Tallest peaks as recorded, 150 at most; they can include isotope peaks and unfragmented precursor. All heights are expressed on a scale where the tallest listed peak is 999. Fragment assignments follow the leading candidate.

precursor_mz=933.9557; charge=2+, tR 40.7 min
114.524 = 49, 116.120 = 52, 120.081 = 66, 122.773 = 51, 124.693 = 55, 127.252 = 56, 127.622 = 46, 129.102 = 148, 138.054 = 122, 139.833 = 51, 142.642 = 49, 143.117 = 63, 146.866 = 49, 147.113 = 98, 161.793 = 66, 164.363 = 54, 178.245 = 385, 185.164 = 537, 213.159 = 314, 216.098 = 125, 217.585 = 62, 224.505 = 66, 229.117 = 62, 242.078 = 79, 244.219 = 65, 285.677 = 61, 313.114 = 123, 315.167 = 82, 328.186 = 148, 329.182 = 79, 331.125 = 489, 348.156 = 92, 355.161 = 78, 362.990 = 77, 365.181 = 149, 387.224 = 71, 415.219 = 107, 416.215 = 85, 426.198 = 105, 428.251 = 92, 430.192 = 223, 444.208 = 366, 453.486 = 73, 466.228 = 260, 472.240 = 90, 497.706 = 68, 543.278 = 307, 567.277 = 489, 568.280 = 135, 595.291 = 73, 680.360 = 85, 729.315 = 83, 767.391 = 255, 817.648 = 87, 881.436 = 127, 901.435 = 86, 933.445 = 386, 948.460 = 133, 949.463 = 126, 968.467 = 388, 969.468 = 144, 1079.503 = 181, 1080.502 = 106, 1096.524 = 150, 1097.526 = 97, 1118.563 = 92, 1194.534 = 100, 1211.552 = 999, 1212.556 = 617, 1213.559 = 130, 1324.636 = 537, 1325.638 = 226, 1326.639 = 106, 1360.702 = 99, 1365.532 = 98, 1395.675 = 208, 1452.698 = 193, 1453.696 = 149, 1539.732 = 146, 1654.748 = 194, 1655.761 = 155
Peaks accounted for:
y1: 147.113
y2: 365.181
y3: 466.228
y4: 567.277
y5: 680.360
y6: 767.391
y7: 881.436
y8: 968.467
y9: 1096.524
y10: 1211.552
y11: 1324.636
y12: 1395.675
y13: 1452.698
y14: 1539.732
y15: 1654.748
b2: 213.159
b3: 328.186
b4: 415.219
b5: 472.240
b6: 543.278
y1-H2O: 129.102
y2-NH3: 348.156
y9-NH3: 1079.503
y10-NH3: 1194.534
a2: 185.164
a4: 387.224
internal QS: 216.098
internal LD: 229.117
internal DQS-H2O: 313.114
internal NSL: 315.167
internal SGAI: 329.182
internal DQS: 331.125
internal NSLT: 416.215
internal IDQS: 444.208
y4 13C: 568.280
y8 13C: 969.468
y9-NH3 13C: 1080.502
y9 13C: 1097.526
y10 13C: 1212.556
y10 13C2: 1213.559
y11 13C: 1325.638
y11 13C2: 1326.639
y13 13C: 1453.696
y15 13C: 1655.761
Suggested sequence: VLDSGAIDQSNSLTTW[+31.9898]K - 90%
PTMs: dioxidation on W16; Mass error: -2.1 ppm; Share of listed intensity explained: 73%; Cleavages seen: 15 of 16; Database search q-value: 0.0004; Precursor neutral mass: 1865.897 Da; Residues whose order the peaks leave open: V1-L2

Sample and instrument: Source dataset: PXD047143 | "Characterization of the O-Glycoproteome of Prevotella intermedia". The sample originates from Prevotella intermedia ATCC 25611 = DSM 20706. Conditions of this sample: strain: ATCC 25611. Peptides were generated by digestion with trypsin. These spectra were measured on Orbitrap Fusion Lumos.